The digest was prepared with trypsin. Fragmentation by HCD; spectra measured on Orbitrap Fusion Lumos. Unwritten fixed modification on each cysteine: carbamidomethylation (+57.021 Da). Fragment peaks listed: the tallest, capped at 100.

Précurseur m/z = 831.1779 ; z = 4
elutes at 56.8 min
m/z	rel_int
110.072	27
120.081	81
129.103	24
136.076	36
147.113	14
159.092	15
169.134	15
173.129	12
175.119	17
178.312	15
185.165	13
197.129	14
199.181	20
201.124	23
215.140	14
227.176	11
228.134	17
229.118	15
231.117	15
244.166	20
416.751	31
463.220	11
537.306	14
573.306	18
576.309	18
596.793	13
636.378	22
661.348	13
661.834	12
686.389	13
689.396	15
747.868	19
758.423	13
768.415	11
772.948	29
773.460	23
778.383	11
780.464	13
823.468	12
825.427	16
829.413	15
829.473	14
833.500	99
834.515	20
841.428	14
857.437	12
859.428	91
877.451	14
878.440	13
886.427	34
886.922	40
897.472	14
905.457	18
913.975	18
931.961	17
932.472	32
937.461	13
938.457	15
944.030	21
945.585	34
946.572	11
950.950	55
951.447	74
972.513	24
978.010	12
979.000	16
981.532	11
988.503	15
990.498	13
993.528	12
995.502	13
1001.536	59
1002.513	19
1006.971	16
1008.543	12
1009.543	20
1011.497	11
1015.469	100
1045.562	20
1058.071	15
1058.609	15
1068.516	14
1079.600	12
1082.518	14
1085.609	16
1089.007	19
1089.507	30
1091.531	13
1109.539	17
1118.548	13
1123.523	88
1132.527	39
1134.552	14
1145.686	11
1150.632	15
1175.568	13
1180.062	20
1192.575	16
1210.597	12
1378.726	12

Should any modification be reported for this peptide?
No, nothing to report.

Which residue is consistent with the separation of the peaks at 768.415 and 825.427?
Gap: 57.012 | Match: glycine (G) | Residue mass: 57.021

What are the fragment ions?
y1 = 147.113 | y4 = 537.306 | y5 = 636.378 | y7^2+ = 416.751 | y8 = 945.585 | y10 = 1145.686 | y16^2+ = 979.000 | b2 = 231.117 | b7 = 768.415 | b8 = 825.427 | b9 = 981.532 | b14^2+ = 747.868 | b15^2+ = 829.413 | b16^2+ = 886.427 | b17^2+ = 950.950 | b18^2+ = 1015.469 | b19^2+ = 1089.007 | b20^2+ = 1132.527 | y1-H2O = 129.103 | y15-H2O^2+ = 905.457 | b18-NH3^2+ = 1006.971 | b20-H2O^2+ = 1123.523 | b21-H2O^2+ = 1180.062 | internal-PVVNY = 573.306 | internal-PVVNYL = 686.389 | Imm-H = 110.072 | Imm-F = 120.081 | Imm-Y = 136.076 | b16^2+ M+1 = 886.922 | b17^2+ M+1 = 951.447 | b19^2+ M+1 = 1089.507

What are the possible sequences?
VMVTSHLGRPTEGEYNEEFSLLPVVNYLK (99%)

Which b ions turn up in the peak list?
b2, b7, b8, b9, b14, b15, b16, b17, b18, b19 and b20.

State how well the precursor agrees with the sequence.
Since the calculated m/z is 831.1761, the error works out to +2.2 ppm.

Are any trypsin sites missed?
Missed cleavages: none.

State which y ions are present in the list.
y1, y4, y5, y7, y8, y10 and y16.